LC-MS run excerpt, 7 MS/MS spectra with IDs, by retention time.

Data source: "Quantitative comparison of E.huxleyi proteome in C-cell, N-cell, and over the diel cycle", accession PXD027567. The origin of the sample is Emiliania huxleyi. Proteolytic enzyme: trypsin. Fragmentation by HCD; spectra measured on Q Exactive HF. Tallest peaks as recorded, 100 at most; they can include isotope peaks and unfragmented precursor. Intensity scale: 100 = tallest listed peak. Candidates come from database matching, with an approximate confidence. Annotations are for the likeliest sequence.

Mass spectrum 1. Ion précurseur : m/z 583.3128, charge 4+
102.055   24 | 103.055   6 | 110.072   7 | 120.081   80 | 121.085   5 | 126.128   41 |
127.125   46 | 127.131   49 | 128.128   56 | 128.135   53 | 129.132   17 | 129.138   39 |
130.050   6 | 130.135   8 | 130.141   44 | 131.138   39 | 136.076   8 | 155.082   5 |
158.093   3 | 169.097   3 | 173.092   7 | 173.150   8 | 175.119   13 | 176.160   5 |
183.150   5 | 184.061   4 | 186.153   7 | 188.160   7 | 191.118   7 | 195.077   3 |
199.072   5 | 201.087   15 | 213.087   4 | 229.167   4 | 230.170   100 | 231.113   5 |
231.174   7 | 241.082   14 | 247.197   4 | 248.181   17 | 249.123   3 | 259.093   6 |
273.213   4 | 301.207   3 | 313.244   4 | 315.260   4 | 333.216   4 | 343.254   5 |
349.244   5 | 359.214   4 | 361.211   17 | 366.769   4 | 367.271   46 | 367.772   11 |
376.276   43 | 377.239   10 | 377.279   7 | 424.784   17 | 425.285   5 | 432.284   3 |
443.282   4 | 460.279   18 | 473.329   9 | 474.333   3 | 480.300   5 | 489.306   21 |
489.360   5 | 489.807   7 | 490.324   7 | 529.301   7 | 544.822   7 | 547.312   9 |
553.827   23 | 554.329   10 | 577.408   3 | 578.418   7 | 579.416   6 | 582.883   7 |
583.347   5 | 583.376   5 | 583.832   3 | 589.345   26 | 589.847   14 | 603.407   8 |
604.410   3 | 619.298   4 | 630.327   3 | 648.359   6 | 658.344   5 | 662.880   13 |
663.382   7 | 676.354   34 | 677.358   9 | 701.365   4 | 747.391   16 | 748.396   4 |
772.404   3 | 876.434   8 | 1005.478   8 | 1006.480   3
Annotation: 102.055: immonium E; 120.081: immonium F; 121.085: immonium F iso1; 126.128: tag reporter; 127.125: tag reporter; 127.131: tag reporter; 128.128: tag reporter; 128.135: tag reporter; 129.132: tag reporter; 129.138: tag reporter; 130.135: tag reporter; 130.141: tag reporter; 131.138: tag reporter; 173.092: EA-CO internal; 201.087: EA internal; 230.170: whole tag; 231.174: whole tag iso1; 241.082: EE-H2O internal; 259.093: EE internal; 333.216: a1; 361.211: b1; 367.271: y2 2+; 367.772: y2 2+ iso1; 376.276: y1; 377.279: y1 iso1; 424.784: y3 2+; 425.285: y3 2+ iso1; 432.284: a2; 460.279: b2; 480.300: y4-H2O 2+; 489.306: y4 2+; 489.807: y4 2+ iso1; 529.301: b3-H2O; 544.822: y5-H2O 2+; 547.312: b3; 553.827: y5 2+; 554.329: y5 2+ iso1; 589.345: y6 2+; 589.847: y6 2+ iso1; 648.359: a4; 658.344: b4-H2O; 662.880: y7 2+; 663.382: y7 2+ iso1; 676.354: b4; 677.358: b4 iso1; 747.391: b5; 748.396: b5 iso1; 876.434: b6; 1005.478: b7; 1006.480: b7 iso1
Peptide: (+229.16)-MVSEAEEFAEEDK(+229.16)K(+229.16) with an M+1 precursor, near certain, 99%
Modifications: a TMT 6/10/11-plex tag on the N-terminus, a TMT 6/10/11-plex tag on K13 and a TMT 6/10/11-plex tag on K14
Formula: C93[13C]12H168N19[15N]3O34S
Theoretical neutral mass: 2328.2128 Da
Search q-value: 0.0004
From protein: Heat shock protein 70 (EMIHUDRAFT_442092, R1F8P6)

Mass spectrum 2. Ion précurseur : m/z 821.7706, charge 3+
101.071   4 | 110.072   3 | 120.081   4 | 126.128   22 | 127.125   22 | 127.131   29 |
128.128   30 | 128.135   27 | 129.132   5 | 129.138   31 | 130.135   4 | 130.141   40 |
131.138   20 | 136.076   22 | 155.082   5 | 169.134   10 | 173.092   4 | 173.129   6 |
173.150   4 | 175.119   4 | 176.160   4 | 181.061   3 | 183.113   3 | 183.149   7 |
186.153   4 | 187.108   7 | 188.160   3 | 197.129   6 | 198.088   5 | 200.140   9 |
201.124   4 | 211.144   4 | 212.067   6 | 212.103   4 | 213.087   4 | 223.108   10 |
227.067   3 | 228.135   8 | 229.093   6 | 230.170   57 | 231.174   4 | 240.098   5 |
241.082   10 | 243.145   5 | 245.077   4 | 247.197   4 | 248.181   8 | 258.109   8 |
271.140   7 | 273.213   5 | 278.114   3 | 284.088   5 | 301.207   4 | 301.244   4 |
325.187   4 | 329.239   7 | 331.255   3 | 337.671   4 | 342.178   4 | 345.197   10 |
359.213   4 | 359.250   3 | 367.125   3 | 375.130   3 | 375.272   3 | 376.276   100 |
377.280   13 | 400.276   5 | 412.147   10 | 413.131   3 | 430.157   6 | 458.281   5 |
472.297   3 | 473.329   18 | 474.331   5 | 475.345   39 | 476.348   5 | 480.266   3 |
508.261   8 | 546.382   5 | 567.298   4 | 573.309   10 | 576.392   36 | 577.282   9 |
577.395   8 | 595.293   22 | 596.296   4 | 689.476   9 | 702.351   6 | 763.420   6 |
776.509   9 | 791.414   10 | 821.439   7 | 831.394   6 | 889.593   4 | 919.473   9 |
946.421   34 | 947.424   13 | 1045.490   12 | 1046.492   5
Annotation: 101.071: immonium Q; 126.128: tag reporter; 127.125: tag reporter; 127.131: tag reporter; 128.128: tag reporter; 128.135: tag reporter; 129.132: tag reporter; 129.138: tag reporter; 130.135: tag reporter; 130.141: tag reporter; 131.138: tag reporter; 230.170: whole tag; 231.174: whole tag iso1; 301.244: a1; 329.239: b1; 359.250: y1-NH3; 376.276: y1; 377.280: y1 iso1; 430.157: QEGD internal; 458.281: b2; 475.345: y2; 476.348: y2 iso1; 573.309: b3; 576.392: y3; 577.395: y3 iso1; 689.476: y4; 702.351: b4; 776.509: y5; 821.439: precursor 3+; 831.394: b5; 889.593: y6; 946.421: b6; 947.424: b6 iso1; 1045.490: b7; 1046.492: b7 iso1
Peptide: (+229.16)-VEDEEDVQEGDVLSLTVK(+229.16) with an M+1 precursor, near certain, 99%
Modifications: a TMT 6/10/11-plex tag on the N-terminus and a TMT 6/10/11-plex tag on K18
Formula: C100[13C]8H178N22[15N]2O40
Theoretical neutral mass: 2461.2841 Da
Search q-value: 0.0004

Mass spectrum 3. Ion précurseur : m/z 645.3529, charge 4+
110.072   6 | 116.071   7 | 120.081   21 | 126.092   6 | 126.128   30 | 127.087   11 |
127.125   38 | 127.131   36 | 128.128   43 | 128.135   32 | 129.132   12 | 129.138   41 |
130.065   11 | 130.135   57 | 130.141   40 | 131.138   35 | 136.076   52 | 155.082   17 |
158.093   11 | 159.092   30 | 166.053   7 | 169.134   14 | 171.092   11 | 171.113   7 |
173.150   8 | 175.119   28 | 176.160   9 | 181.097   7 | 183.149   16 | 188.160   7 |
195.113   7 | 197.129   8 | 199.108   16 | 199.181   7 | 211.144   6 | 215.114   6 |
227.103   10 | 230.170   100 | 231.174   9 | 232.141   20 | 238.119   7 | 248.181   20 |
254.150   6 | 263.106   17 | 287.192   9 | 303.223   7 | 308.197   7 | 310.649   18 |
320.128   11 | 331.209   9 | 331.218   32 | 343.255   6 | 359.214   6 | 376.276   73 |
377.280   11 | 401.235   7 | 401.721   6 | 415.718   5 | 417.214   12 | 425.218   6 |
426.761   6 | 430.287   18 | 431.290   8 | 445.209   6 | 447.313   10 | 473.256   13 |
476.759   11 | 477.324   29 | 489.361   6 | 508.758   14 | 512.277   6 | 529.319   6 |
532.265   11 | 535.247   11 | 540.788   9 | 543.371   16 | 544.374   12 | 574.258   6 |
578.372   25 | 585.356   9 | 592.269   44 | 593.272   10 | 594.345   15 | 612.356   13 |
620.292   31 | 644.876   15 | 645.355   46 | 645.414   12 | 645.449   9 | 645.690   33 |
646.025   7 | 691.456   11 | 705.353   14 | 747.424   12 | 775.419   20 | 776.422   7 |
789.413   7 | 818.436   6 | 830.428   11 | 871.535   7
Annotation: 126.128: tag reporter; 127.125: tag reporter; 127.131: tag reporter; 128.128: tag reporter; 128.135: tag reporter; 129.132: tag reporter; 129.138: tag reporter; 130.135: tag reporter; 130.141: tag reporter; 131.138: tag reporter; 136.076: immonium Y; 158.093: y1-NH3; 175.119: y1; 181.097: y3 2+; 215.114: y2-NH3; 230.170: whole tag; 231.174: whole tag iso1; 232.141: y2; 254.150: GPV internal; 303.223: a1; 308.197: PPL internal; 331.218: b1; 445.209: PPSY internal; 535.247: y5; 574.258: y6-H2O; 592.269: y6; 593.272: y6 iso1; 594.345: b4-H2O; 612.356: b4; 705.353: y7; 747.424: a5; 775.419: b5; 776.422: b5 iso1; 818.436: y8
Peptide: (+229.16)-TPPSYPPLPEPTGPVLIGSSEGR with an M+1 precursor, near certain, 99%
Modifications: a TMT 6/10/11-plex tag on the N-terminus
Formula: C114[13C]4H186N27[15N]O36
Theoretical neutral mass: 2576.3689 Da
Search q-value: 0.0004

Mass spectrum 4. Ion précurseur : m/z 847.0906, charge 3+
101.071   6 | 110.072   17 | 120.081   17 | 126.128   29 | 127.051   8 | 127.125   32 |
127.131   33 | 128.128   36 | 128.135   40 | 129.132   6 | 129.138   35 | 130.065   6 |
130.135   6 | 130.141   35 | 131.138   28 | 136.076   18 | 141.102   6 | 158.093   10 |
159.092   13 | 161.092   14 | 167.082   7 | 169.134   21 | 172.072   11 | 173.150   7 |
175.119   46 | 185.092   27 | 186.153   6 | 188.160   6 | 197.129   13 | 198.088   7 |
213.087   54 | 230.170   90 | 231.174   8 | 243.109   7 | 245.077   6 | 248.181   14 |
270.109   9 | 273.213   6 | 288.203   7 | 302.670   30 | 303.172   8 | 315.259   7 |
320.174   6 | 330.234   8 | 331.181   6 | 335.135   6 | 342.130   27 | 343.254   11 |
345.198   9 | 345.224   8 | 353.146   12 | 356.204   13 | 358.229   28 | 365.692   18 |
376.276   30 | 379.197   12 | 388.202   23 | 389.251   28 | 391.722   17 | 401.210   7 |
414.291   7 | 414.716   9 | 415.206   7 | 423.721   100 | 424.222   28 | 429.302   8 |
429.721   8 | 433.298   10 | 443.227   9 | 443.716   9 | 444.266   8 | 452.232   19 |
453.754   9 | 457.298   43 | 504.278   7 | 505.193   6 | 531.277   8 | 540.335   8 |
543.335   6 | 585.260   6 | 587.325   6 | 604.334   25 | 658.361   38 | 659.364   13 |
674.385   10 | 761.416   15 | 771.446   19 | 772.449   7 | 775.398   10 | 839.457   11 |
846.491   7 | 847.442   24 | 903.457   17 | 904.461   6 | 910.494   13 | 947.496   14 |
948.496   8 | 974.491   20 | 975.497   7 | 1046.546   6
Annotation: 101.071: immonium Q; 126.128: tag reporter; 127.125: tag reporter; 127.131: tag reporter; 128.128: tag reporter; 128.135: tag reporter; 129.132: tag reporter; 129.138: tag reporter; 130.135: tag reporter; 130.141: tag reporter; 131.138: tag reporter; 136.076: immonium Y; 158.093: y1-NH3; 159.092: immonium W; 175.119: y1; 230.170: whole tag; 231.174: whole tag iso1; 243.109: GNA internal; 288.203: y2; 330.234: a1; 342.130: PDE internal; 358.229: b1; 389.251: y3; 429.302: a2; 457.298: b2; 504.278: y4; 505.193: PDEY internal; 540.335: b3-CH4SO; 604.334: b3; 674.385: y6; 761.416: y7; 775.398: b5; 839.457: b7-CH4SO; 903.457: b7; 904.461: b7 iso1; 910.494: b8-CH4SO; 947.496: y8; 948.496: y8 iso1; 974.491: b8; 975.497: b8 iso1
Peptide: (+229.16)-QVM(+15.99)GNAGAIPDEYWSGLDTLR with an M+1 precursor, near certain, 99%
Modifications: a TMT 6/10/11-plex tag on the N-terminus and oxidation on M3
Formula: C108[13C]4H173N28[15N]O36S
Theoretical neutral mass: 2537.2423 Da
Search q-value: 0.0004

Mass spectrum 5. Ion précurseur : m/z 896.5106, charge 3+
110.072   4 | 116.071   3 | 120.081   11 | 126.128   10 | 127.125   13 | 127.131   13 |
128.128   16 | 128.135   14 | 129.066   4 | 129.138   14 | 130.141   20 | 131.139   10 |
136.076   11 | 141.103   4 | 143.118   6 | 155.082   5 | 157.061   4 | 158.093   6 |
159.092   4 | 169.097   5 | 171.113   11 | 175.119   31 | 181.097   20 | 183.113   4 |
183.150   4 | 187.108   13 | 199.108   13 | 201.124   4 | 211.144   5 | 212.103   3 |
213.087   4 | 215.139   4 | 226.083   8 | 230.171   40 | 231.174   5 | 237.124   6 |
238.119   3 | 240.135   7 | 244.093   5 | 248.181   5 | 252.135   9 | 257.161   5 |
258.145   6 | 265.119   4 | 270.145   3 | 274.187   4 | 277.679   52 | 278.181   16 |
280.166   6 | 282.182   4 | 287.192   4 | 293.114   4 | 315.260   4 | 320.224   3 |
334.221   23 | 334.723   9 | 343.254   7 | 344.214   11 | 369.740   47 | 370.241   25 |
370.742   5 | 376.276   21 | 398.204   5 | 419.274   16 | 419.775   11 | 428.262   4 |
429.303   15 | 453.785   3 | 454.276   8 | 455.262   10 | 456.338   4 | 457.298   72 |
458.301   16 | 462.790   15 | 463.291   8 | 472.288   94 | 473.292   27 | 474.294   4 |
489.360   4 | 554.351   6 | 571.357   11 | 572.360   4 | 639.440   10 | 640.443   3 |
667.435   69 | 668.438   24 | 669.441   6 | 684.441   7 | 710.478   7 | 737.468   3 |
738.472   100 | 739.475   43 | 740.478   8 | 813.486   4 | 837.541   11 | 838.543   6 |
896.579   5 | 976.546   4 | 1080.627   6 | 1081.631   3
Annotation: 126.128: tag reporter; 127.125: tag reporter; 127.131: tag reporter; 128.128: tag reporter; 128.135: tag reporter; 129.138: tag reporter; 130.141: tag reporter; 131.139: tag reporter; 136.076: immonium Y; 143.118: GL-CO internal; 158.093: y1-NH3; 169.097: VS-H2O internal; 171.113: GL internal; 175.119: y1; 181.097: PT-H2O internal; 183.113: SL-H2O internal; 183.150: LP-CO internal; 187.108: VS internal; 199.108: PT internal; 201.124: SL internal; 211.144: LP internal; 230.171: whole tag; 231.174: whole tag iso1; 237.124: TY-CO internal; 240.135: AVS-H2O internal; 252.135: PTA-H2O internal; 257.161: y2-NH3; 258.145: AVS internal; 265.119: TY internal; 270.145: PTA internal; 274.187: y2; 282.182: PLA internal; 287.192: b1; 293.114: YE internal; 344.214: b2; 398.204: PTAQ internal; 429.303: a3; 454.276: y4-H2O; 455.262: y4-NH3; 457.298: b3; 458.301: b3 iso1; 472.288: y4; 473.292: y4 iso1; 474.294: y4 iso2; 554.351: b4; 571.357: y5; 572.360: y5 iso1; 639.440: a5; 640.443: a5 iso1; 667.435: b5; 668.438: b5 iso1; 669.441: b5 iso2; 684.441: y6; 710.478: a6; 738.472: b6; 739.475: b6 iso1; 740.478: b6 iso2; 813.486: y7; 837.541: b7; 838.543: b7 iso1; 976.546: y8; 1080.627: b10-H2O; 1081.631: b10-H2O iso1
Peptide: (+229.16)-GGLPLAVSSSLPTAQTYELVPTVR with an M+2 precursor, near certain, 99%
Modifications: a TMT 6/10/11-plex tag on the N-terminus
Formula: C118[13C]4H202N29[15N]O37
Theoretical neutral mass: 2684.4952 Da
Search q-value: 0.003
From protein: ATP-grasp domain-containing protein (EMIHUDRAFT_225047, R1FFF7)

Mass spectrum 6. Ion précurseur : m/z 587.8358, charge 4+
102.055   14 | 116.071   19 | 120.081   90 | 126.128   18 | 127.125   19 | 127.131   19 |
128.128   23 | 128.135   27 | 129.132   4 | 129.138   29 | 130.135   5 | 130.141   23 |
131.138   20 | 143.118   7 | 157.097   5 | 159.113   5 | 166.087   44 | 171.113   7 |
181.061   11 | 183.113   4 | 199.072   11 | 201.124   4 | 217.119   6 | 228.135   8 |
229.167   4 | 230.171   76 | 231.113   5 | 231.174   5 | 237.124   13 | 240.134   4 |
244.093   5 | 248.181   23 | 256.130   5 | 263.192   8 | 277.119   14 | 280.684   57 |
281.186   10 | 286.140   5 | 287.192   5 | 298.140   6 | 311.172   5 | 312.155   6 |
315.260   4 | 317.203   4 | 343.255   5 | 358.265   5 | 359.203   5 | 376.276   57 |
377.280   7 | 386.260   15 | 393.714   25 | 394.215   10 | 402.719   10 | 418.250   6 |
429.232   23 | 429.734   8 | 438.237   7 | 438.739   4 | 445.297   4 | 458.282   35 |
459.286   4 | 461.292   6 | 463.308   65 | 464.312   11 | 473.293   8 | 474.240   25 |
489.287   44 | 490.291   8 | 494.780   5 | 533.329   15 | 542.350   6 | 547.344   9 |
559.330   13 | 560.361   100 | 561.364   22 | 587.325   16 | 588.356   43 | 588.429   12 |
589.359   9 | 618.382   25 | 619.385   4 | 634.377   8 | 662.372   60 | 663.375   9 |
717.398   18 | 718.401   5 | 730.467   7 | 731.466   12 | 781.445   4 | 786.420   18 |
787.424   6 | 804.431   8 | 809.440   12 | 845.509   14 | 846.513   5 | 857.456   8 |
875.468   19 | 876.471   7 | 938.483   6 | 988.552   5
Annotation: 102.055: immonium E; 126.128: tag reporter; 127.125: tag reporter; 127.131: tag reporter; 128.128: tag reporter; 128.135: tag reporter; 129.132: tag reporter; 129.138: tag reporter; 130.135: tag reporter; 130.141: tag reporter; 131.138: tag reporter; 228.135: GLG internal; 230.171: whole tag; 231.174: whole tag iso1; 244.093: ADG internal; 280.684: y3 2+; 281.186: y3 2+ iso1; 286.140: VAD internal; 317.203: b1; 358.265: y1-H2O; 376.276: y1; 377.280: y1 iso1; 418.250: b2; 445.297: y2-H2O; 461.292: a3; 463.308: y2; 464.312: y2 iso1; 489.287: b3; 490.291: b3 iso1; 542.350: y3-H2O; 560.361: y3; 561.364: y3 iso1; 717.398: b5; 718.401: b5 iso1; 730.467: y5; 731.466: y5 iso1; 786.420: b6-H2O; 787.424: b6-H2O iso1; 804.431: b6; 857.456: b7-H2O; 875.468: b7; 876.471: b7 iso1; 988.552: b8
Peptide: (+229.16)-STAVESALSSVADGLGLPSK(+229.16) with an M+1 precursor, near certain, 99%
Modifications: a TMT 6/10/11-plex tag on the N-terminus and a TMT 6/10/11-plex tag on K20
Formula: C96[13C]8H177N23[15N]2O35
Theoretical neutral mass: 2346.3048 Da
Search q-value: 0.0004

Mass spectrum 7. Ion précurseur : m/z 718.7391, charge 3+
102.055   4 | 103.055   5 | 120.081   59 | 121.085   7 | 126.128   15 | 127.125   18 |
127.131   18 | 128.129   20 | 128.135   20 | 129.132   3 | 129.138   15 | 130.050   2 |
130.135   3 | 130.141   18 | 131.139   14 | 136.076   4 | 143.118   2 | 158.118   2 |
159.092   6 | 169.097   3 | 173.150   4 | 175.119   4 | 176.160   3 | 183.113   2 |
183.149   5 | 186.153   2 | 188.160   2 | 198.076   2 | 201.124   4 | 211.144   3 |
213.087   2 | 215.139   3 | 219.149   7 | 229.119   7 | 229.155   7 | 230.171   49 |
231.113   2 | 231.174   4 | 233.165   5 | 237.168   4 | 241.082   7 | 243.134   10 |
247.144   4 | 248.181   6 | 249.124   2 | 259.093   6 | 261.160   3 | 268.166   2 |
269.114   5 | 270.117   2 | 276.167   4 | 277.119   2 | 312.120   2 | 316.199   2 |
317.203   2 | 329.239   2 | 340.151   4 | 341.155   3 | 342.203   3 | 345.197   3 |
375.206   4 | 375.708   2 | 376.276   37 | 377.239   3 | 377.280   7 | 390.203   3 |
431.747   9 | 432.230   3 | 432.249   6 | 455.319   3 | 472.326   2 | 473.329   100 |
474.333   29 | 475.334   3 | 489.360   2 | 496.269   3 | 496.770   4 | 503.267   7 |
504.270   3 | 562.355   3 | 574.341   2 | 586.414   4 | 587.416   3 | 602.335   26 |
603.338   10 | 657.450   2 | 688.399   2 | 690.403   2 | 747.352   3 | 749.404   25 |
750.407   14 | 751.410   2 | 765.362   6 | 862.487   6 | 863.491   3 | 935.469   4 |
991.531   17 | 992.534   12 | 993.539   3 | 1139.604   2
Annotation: 102.055: immonium E; 120.081: immonium F; 121.085: immonium F iso1; 126.128: tag reporter; 127.125: tag reporter; 127.131: tag reporter; 128.129: tag reporter; 128.135: tag reporter; 129.132: tag reporter; 129.138: tag reporter; 130.135: tag reporter; 130.141: tag reporter; 131.139: tag reporter; 183.149: LP-CO internal; 201.124: VE-CO internal; 211.144: LP internal; 215.139: IE-CO internal; 219.149: VF-CO internal; 229.119: VE internal; 230.171: whole tag; 231.174: whole tag iso1; 233.165: FI-CO internal; 237.168: y2 2+; 241.082: EE-H2O internal; 243.134: IE internal; 247.144: VF internal; 249.124: EF-CO internal; 259.093: EE internal; 261.160: FI internal; 277.119: EF internal; 345.197: b1; 376.276: y1; 377.280: y1 iso1; 390.203: FIE internal; 432.230: b2; 455.319: y2-H2O; 473.329: y2; 474.333: y2 iso1; 475.334: y2 iso2; 503.267: b3; 504.270: b3 iso1; 574.341: a4; 586.414: y3; 587.416: y3 iso1; 602.335: b4; 603.338: y14 3+; 657.450: y4; 749.404: b5; 750.407: b5 iso1; 751.410: b5 iso2; 862.487: b6; 863.491: b6 iso1; 991.531: b7; 992.534: b7 iso1; 993.539: b7 iso2
Peptide: (+229.16)-DSAVFIEFVEEALPK(+229.16) with an M+2 precursor, near certain, 99%
Modifications: a TMT 6/10/11-plex tag on the N-terminus and a TMT 6/10/11-plex tag on K15
Formula: C95[13C]8H160N18[15N]2O29
Theoretical neutral mass: 2151.1869 Da
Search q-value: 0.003
From protein: Thioredoxin domain-containing protein (EMIHUDRAFT_363806, R1DDU2)